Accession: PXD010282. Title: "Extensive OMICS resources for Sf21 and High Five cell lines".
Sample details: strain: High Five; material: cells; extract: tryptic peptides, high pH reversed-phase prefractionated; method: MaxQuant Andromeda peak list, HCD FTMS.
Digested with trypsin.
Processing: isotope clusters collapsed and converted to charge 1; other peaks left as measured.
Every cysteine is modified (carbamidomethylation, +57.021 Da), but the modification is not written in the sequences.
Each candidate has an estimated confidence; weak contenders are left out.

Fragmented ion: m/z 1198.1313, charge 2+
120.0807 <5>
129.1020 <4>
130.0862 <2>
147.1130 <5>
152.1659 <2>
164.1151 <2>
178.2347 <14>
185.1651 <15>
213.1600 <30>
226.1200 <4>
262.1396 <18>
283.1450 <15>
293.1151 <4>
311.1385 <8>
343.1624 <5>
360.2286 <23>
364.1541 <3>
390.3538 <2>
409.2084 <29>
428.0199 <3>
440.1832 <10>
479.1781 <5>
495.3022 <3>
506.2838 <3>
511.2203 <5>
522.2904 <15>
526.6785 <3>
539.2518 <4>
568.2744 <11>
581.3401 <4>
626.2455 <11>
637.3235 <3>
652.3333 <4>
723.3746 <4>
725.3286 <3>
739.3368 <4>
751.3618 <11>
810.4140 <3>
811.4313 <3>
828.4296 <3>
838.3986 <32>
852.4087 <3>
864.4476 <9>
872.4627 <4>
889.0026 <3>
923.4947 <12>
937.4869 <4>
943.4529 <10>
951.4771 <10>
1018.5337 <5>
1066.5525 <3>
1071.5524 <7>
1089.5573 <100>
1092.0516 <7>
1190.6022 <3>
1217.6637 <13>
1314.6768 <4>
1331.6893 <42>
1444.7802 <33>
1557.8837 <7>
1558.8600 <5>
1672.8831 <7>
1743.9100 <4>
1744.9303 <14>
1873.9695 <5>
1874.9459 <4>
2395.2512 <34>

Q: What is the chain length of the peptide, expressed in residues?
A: 20 residues.

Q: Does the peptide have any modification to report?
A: No.

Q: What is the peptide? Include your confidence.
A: IVFYEADLLNKPQINDIFDK [99%]

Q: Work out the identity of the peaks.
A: y9 1089.5573, y11 1331.6893, p 2395.2512, y12 1444.7802, b7 838.3986, b2 213.1600, y3 409.2084, b3 360.2286, y2 262.1396, int FY-CO 283.1450, a2 185.1651, y4 522.2904, y10 1217.6637, int PQIND 568.2744, y6 751.3618, b8 951.4771, int FYE 440.1832, y7 864.4476, int FY 311.1385, y18^2 1092.0516, y9-H2O 1071.5524, y14 1672.8831, int YEAD 479.1781, int FYEA 511.2203, b16 1873.9695, imm(F) 120.0807, y1 147.1130, int IND 343.1624, y11-NH3 1314.6768, int PQ 226.1200, y1-H2O 129.1020, y15 1743.9100, b6 723.3746, y15^2 872.4627, int VFYE 539.2518, b16^2 937.4869, b5 652.3333, int YE 293.1151, y14-NH3^2 828.4296, y5 637.3235, y1-NH3 130.0862

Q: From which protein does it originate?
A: UDP-glucose 4-epimerase (LOC113503711, A0A7E5WLG4, Trichoplusia ni), residues 61 to 80.

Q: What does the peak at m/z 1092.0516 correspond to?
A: m/z 1092.0516 is y18^2: the last 18 residues (FYEADLLNKPQINDIFDK), charge 2+.